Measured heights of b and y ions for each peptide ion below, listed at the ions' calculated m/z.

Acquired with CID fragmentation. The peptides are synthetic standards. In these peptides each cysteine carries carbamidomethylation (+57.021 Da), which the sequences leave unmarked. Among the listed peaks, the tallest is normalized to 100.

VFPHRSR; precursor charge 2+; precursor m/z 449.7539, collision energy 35
175.119 5 y1
241.132 1 b4^2+
247.144 4 b2
262.151 3 y2
278.159 2 y4^2+
319.182 5 b5^2+
326.686 100 y5^2+
344.197 1 b3
400.220 15 y6^2+
418.252 3 y3
481.256 1 b4
555.311 4 y4
637.357 3 b5
652.364 18 y5
724.389 3 b6
799.432 1 y6

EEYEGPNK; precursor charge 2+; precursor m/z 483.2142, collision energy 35
147.113 3 y1
208.119 1 y4^2+
259.092 3 b2
261.156 1 y2
354.172 15 y6^2+
358.208 9 y3
415.230 100 y4
418.693 1 y7^2+
422.156 1 b3
544.273 21 y5
551.198 1 b4
608.220 1 b5
705.273 1 b6
707.336 14 y6
819.316 3 b7
836.378 2 y7

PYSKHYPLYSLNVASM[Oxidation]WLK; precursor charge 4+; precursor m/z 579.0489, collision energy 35
205.108 1 b5^3+
260.197 1 y2
261.123 1 b2
297.159 1 y4^2+
307.158 1 b5^2+
329.508 1 b8^3+
340.675 5 y5^2+
348.155 1 b3
376.194 13 y6^2+
388.690 3 b6^2+
412.873 1 b10^3+
425.728 4 y7^2+
437.216 1 b7^2+
446.276 3 y3
450.568 2 b11^3+
482.750 12 y8^2+
488.582 31 b12^3+
493.758 4 b8^2+
521.605 88 b13^3+
545.284 59 b14^3+
574.295 1 b15^3+
582.808 1 y10^2+
593.312 4 y4
613.309 1 b5
613.315 1 y15^3+
618.806 6 b10^2+
623.306 2 b16^3+
664.339 1 y11^2+
675.348 18 b11^2+
680.344 43 y5
685.333 6 b17^3+
720.881 4 y12^2+
732.370 100 b12^2+
739.378 3 y18^3+
751.381 41 y6
769.408 3 y13^2+
776.373 4 b6
781.904 62 b13^2+
817.422 6 b14^2+
850.449 4 y7
873.425 1 b7
964.492 1 y8
983.516 1 y16^2+
986.509 1 b8
1027.032 1 y17^2+
1027.496 4 b17^2+
1077.576 1 y9
1084.038 1 b18^2+
1108.564 1 y18^2+
1164.608 1 y10
1236.605 1 b10

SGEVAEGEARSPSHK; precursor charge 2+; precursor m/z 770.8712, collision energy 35
274.103 13 b3
284.172 8 y2
371.204 5 y3
373.172 10 b4
391.717 2 y7^2+
444.209 10 b5
456.238 4 y8^2+
468.257 18 y4
484.749 9 y9^2+
537.247 16 b11^2+
549.270 6 y10^2+
555.289 36 y5
573.251 16 b6
584.789 25 y11^2+
585.773 3 b12^2+
629.289 1 b13^2+
630.273 5 b7
634.323 60 y12^2+
697.818 98 b14^2+
698.844 15 y13^2+
711.390 22 y6
727.355 7 y14^2+
759.316 10 b8
782.427 53 y7
830.353 5 b9
911.469 15 y8
968.491 100 y9
986.454 55 b10
1073.486 53 b11
1097.533 43 y10
1168.571 42 y11
1170.539 5 b12
1257.571 50 b13
1267.639 3 y12
1394.630 21 b14
1396.682 1 y13